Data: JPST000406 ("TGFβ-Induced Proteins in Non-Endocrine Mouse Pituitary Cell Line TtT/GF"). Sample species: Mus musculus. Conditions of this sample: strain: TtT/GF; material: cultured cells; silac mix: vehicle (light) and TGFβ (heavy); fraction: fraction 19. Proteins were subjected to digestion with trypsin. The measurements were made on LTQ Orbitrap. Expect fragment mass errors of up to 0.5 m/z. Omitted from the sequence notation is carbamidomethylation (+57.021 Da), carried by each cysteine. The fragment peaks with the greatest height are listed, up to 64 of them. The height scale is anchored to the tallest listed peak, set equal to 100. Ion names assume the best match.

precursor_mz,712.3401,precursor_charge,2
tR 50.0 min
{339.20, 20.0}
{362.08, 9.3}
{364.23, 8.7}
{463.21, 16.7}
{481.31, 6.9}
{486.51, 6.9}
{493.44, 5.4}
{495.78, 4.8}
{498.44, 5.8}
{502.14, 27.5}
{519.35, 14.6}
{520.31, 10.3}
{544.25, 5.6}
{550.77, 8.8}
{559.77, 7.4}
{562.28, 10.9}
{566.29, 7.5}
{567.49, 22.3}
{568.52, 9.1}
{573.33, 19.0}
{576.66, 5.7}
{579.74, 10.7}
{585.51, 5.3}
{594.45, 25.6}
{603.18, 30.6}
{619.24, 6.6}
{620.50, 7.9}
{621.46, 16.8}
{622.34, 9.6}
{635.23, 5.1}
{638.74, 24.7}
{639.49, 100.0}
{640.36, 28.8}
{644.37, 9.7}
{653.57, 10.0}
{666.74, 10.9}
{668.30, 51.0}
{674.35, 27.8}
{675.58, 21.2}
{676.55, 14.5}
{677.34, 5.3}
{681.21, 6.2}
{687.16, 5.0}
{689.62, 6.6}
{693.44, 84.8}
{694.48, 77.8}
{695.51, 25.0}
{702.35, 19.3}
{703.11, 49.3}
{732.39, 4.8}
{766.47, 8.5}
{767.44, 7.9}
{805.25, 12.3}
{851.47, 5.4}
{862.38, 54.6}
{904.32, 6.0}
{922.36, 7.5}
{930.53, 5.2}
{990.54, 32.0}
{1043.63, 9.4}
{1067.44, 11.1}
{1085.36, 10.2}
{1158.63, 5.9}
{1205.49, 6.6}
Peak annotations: y3 +GTR[Label:13C(6)] (339.20), y4 +Y (502.14), y5 +A (573.33), y6 +T (674.35), y7 +M (805.25), y8 +G (862.38), y9 +Q (990.54), y9^2 (495.78), y10^2 +Q (559.77), y11 +S (1205.49), y11^2 (603.18), y12^2 +A (638.74), b5 (562.28), b6 +G (619.24), b8 +MT (851.47), b9 +A (922.36), b10 +Y (1085.36), y10-H2O^2 (550.77), y11-H2O^2 (594.45), b5-H2O (544.25), b7-H2O (732.39), b9-H2O (904.32), b10-H2O (1067.44), p-H2O^2 (703.11)
Peptide: FASQQGMTAYGTR[Label:13C(6)], probability 99%
Modifications: a heavy SILAC label on R13 | Chemical formula: C54[13C]6H92N18O20S | Precursor error: -0.1 ppm | Matched intensity: 38% | Protein: Calponin-1 (Cnn1, Q08091) | Residues: 173-185 | Organism: Mus musculus